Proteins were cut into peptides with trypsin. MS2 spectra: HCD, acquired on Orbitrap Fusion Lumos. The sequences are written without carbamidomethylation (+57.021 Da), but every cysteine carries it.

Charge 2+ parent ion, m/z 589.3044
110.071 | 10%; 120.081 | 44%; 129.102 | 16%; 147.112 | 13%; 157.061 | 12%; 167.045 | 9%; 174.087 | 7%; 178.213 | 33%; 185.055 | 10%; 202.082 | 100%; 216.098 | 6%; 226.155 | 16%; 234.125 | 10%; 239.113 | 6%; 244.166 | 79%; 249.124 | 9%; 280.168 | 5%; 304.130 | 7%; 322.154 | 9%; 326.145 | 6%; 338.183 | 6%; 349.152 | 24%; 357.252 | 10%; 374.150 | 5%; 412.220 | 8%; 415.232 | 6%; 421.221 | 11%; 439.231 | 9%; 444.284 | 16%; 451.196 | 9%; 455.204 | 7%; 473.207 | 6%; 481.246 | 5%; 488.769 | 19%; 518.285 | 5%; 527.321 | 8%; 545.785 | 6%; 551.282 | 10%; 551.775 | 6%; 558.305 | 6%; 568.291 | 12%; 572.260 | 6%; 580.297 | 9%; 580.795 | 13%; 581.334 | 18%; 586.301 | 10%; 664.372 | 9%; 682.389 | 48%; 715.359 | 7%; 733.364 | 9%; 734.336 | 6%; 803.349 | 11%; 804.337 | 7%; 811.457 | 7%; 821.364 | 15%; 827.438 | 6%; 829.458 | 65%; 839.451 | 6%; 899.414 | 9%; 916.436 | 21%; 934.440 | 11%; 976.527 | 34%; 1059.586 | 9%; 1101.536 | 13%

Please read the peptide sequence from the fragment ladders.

The 2+ precursor at m/z 589.3044 corresponds to a neutral mass of 1176.594 Da.

y series, reading in from the C-terminus, initial value water plus a proton (19.018):
y1 147.112: +128.094 = K
y2 244.166: +97.054 = P
y3 357.252: +113.086 = L/I
y4 444.284: +87.032 = S
y5 581.334: +137.050 = H
y6 682.389: +101.055 = T
y7 829.458: +147.069 = F
y8 976.527: +147.069 = F
Intact peptide (MH+) less the final y ion: 201.07 = a gap consistent with N + S

With a proton (1.007) as the starting point, the b ladder from the N-terminus reads:
b2 202.082: +201.075 = a gap consistent with N + S
b3 349.152: +147.070 = F
b ion 734.336: +385.184 = a gap that this step does not resolve
b ion 821.364: +87.028 = S
b ion 934.440: +113.076 = L/I
Last b ion to MH+ minus water: 225.15 = a gap consistent with K + P

These singly charged ions give only part of the sequence: (201.075 Da)FFTHSLPK. L = Leu or Ile.

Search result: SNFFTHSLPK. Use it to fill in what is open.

The gap of 201.075 is SN, calculated 201.075.
Peptide mass: 1176.593 Da (calculated).

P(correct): 0.99
Matched peaks: 147.112 (y1), 244.166 (y2), 357.252 (y3), 444.284 (y4), 581.334 (y5), 682.389 (y6), 829.458 (y7), 415.232 (y7++), 976.527 (y8), 488.769 (y8++), 545.785 (y9++), 202.082 (b2), 349.152 (b3), 734.336 (b6), 821.364 (b7), 934.440 (b8), 129.102 (y1-H2O), 226.155 (y2-H2O), 664.372 (y6-H2O), 811.457 (y7-H2O), 185.055 (b2-NH3), 803.349 (b7-H2O), 804.337 (b7-NH3), 916.436 (b8-H2O), 174.087 (a2), 580.297 (p-H2O++), 580.795 (p-NH3++), 239.113 (internal TH), 249.124 (internal FT), 326.145 (internal THS), 338.183 (internal HSL), 439.231 (internal THSL), 110.071 (imm H), 120.081 (imm F)